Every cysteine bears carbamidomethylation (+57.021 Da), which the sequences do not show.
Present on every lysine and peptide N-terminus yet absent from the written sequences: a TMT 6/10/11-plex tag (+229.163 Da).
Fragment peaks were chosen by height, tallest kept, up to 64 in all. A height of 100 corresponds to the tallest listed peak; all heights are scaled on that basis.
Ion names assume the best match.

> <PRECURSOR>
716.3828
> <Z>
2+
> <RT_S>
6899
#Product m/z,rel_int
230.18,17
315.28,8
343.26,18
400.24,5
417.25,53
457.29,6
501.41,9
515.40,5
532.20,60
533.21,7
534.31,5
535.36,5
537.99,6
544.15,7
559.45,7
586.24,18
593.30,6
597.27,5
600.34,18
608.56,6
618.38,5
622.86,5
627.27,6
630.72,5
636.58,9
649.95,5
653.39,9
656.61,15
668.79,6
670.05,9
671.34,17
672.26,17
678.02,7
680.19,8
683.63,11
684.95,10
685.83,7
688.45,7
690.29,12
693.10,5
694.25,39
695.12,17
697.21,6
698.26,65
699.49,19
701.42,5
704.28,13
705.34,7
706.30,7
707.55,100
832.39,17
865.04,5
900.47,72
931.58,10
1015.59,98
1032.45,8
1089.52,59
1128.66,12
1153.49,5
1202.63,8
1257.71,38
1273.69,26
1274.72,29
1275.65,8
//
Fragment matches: 417.25 (y3); 532.20 (y4); 832.39 (y7); 931.58 (y8); 1032.45 (y9); 1089.52 (y10); 343.26 (b1); 501.41 (b3); 600.34 (b4); 671.34 (b5); 900.47 (b7); 1015.59 (b8); 1128.66 (b9); 1257.71 (b10); 653.39 (b5-18); 315.28 (a1); 707.55 (precursor-18^2); 533.21 (y4 iso1)
Match: IGTVANDDLER
Conf.: 99%
Other contenders: none
Mass error: -4.0 ppm
Intensity explained: 55%
Backbone bonds with an ion: 9 of 10
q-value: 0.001
Measured neutral mass: 1430.751 Da

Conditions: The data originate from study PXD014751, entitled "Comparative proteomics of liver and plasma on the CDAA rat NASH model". Sample origin: Rattus norvegicus. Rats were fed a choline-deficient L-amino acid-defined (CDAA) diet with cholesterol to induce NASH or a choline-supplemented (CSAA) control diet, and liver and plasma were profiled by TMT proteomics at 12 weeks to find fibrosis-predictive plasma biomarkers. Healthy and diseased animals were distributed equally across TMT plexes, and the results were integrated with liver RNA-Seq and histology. Recorded for this sample: strain: Han Wistar (RjHan:WI); time: 12 weeks on diet; diet: CDAA and CSAA animals mixed in one TMT plex. Digest: trypsin. Which instrument and fragmentation? Orbitrap Fusion Lumos and CID. Low-resolution MS/MS; allow 0.5 m/z on fragment masses.